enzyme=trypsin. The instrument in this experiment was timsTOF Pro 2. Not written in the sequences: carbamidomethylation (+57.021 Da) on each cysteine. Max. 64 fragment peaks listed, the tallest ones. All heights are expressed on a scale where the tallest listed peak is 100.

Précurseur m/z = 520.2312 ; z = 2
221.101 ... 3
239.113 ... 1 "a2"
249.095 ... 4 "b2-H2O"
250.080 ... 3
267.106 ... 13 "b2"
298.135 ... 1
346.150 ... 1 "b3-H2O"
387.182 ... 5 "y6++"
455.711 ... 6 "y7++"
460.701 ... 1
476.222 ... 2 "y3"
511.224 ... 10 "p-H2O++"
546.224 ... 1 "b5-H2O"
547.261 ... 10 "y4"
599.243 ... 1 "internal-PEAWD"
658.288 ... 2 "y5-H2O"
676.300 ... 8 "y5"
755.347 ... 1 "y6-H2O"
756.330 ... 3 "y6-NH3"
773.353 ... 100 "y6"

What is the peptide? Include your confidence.
EHPEAWDR, 99%